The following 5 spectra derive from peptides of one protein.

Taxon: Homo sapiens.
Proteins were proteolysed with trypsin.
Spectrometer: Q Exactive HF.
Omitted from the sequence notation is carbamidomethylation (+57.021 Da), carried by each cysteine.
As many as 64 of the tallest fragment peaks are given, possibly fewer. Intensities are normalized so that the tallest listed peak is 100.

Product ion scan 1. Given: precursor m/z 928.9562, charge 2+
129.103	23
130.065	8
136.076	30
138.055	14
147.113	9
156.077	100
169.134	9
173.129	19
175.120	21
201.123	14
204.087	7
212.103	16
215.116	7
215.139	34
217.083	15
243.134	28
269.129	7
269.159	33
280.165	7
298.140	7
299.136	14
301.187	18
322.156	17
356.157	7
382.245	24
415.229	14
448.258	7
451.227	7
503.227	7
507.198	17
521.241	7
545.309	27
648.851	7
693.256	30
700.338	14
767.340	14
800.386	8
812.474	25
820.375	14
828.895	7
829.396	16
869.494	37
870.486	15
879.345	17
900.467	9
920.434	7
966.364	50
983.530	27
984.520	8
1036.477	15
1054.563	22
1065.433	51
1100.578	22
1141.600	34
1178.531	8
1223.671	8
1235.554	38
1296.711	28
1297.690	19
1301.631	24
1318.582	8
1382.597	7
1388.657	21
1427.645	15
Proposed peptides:
- SLGPNSCSANGPGLYLIH, very high
Interpreted peaks: y1 156.077 | y2 269.159 | y3 382.245 | y4 545.309 | y7 812.474 | y8 869.494 | y9 983.530 | y10 1054.563 | y11 1141.600 | y12 1301.631 | y13 1388.657 | y15(2+) 800.386 | y16(2+) 828.895 | b2 201.123 | y16-17(2+) 820.375 | b5-18 451.227 | a2 173.129 | precursor-17(2+) 920.434 | internal PN 212.103 | internal PNS 299.136 | internal GPNS 356.157 | immonium Y 136.076

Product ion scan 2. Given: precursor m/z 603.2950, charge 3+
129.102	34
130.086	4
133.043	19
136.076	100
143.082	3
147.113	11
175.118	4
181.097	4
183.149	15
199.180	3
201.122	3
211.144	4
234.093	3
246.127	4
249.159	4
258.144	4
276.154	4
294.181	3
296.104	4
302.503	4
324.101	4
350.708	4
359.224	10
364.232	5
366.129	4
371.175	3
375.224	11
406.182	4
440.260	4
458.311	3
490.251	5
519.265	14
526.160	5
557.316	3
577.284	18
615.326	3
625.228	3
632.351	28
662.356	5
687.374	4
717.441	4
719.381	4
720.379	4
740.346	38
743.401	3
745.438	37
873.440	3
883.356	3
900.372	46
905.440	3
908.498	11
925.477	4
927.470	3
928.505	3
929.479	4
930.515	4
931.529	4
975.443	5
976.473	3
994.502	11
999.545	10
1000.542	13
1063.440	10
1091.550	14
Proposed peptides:
- LIHGPNLYCYSDVEK, very high
Interpreted peaks: y1 147.113 | y2 276.154 | y3 375.224 | y4 490.251 | y5 577.284 | y6 740.346 | y7 900.372 | y8 1063.440 | b3 364.232 | b6 632.351 | b7 745.438 | b8 908.498 | y1-18 129.102 | y1-17 130.086 | y2-18 258.144 | y7-17 883.356 | b6-17 615.326 | a2 199.180 | a7 717.441 | internal YC-28 296.104 | internal YC 324.101 | internal YSD 366.129 | internal HGPN 406.182 | internal CYSD 526.160 | immonium C(cam) 133.043 | immonium Y 136.076

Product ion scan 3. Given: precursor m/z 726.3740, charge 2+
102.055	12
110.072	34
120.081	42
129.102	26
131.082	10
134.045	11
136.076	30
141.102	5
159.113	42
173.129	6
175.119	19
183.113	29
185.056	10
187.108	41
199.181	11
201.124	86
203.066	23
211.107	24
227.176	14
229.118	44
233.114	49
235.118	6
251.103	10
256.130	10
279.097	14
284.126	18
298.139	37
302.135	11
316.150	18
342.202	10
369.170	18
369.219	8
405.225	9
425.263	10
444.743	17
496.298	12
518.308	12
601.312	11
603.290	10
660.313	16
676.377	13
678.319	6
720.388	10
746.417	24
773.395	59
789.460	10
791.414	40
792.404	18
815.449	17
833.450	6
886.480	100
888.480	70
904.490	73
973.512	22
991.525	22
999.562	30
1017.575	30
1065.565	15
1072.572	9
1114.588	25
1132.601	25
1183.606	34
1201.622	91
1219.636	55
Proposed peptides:
- EVGTPHGIILDSVD, very high
Interpreted peaks: y1 134.045 | y2 233.114 | y10 1065.565 | b2 229.118 | b7 678.319 | b9 904.490 | b10 1017.575 | b11 1132.601 | b12 1219.636 | y3-18 302.135 | b2-18 211.107 | b6-18 603.290 | b7-18 660.313 | b8-18 773.395 | b9-18 886.480 | b10-18 999.562 | b11-18 1114.588 | b12-18 1201.622 | b12-18(2+) 601.312 | a1 102.055 | a2 201.124 | internal SV-28 159.113 | internal DS-18 185.056 | internal SV 187.108 | internal II-28 199.181 | internal DS 203.066 | internal II 227.176 | internal PH 235.118 | internal GTP 256.130 | internal LDS-18 298.139 | internal LDS 316.150 | internal ILD 342.202 | internal PHGI 405.225 | internal PHGII 518.308 | immonium H 110.072

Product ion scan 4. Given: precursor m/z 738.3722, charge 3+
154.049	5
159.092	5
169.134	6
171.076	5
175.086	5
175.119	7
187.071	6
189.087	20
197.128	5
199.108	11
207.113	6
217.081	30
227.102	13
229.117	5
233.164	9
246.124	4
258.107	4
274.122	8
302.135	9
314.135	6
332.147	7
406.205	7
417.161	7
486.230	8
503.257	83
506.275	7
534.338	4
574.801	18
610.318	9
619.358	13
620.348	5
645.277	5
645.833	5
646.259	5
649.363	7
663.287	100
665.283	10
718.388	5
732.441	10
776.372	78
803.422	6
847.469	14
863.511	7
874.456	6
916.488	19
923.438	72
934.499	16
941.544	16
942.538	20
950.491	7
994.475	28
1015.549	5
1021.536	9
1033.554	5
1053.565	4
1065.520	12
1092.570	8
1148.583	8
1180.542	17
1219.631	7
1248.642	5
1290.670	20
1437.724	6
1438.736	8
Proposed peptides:
- TPHGIILDSVDAAFICPGSSR, very high
Interpreted peaks: y1 175.119 | y4 406.205 | y5 503.257 | y6 663.287 | y6(2+) 332.147 | y7 776.372 | y8 923.438 | y9 994.475 | y10 1065.520 | y11 1180.542 | b2 199.108 | b5 506.275 | b6 619.358 | b7 732.441 | b8 847.469 | b9 934.499 | b11(2+) 574.801 | b12 1219.631 | b12(2+) 610.318 | b13 1290.670 | b13(2+) 645.833 | b14 1437.724 | y5-17 486.230 | y6-18 645.277 | y6-17 646.259 | b9-18 916.488 | b10-18 1015.549 | internal DA 187.071 | internal LD 229.117 | internal DAA 258.107 | internal IC 274.122 | internal DSV 302.135 | internal DSVD 417.161 | b14+i 1438.736

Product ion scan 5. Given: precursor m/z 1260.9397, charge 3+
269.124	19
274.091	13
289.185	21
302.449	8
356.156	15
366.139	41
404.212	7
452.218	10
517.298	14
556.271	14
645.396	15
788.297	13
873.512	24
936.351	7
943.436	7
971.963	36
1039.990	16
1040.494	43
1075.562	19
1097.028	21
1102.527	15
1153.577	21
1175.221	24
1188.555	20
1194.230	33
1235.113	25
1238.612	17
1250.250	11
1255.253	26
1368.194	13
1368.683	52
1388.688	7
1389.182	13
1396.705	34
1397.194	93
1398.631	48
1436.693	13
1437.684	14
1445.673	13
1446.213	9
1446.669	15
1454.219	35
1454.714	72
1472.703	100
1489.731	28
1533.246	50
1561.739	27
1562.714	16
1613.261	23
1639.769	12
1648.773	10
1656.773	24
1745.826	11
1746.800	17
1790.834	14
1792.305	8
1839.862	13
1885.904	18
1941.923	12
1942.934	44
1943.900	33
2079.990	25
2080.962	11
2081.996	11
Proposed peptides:
- SLGPNSCSANGPGLYLIHGPNLYCYSDVEKLN(deam)AAK, very high
Interpreted peaks: y3 289.185 | y4 404.212 | y5 517.298 | y6 645.396 | y8 873.512 | y10 1075.562 | y11 1238.612 | y12 1398.631 | y13 1561.739 | y16 1885.904 | y16(2+) 943.436 | y17 1942.934 | y17(2+) 971.963 | y18 2079.990 | y18(2+) 1040.494 | y19(2+) 1097.028 | y20(2+) 1153.577 | y21(2+) 1235.113 | y24(2+) 1368.683 | y25(2+) 1397.194 | y26(2+) 1454.219 | y27(2+) 1489.731 | y28(2+) 1533.246 | y29(2+) 1613.261 | y30(2+) 1656.773 | y32(3+) 1175.221 | y33(2+) 1790.834 | y33(3+) 1194.230 | b6 556.271 | b32(2+) 1746.800 | y25-17(2+) 1388.688 | b5-17 452.218 | b27-18(2+) 1445.673 | precursor-17(3+) 1255.253 | internal GPN 269.124 | internal GPNS 356.156 | y25-17(2+)+i 1389.182 | y26(2+)+i 1454.714

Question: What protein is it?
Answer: Hemopexin (HPX, P02790).

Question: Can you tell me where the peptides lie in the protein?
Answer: EVGTPHGIILDSVD (348-361), TPHGIILDSVDAAFICPGSSR (351-371), SLGPNSCSANGPGLYLIH (412-429), SLGPNSCSANGPGLYLIHGPNLYCYSDVEKLNAAK (412-446), LIHGPNLYCYSDVEK (427-441).

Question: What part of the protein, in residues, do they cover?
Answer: 59 of 462 residues, which is 13%.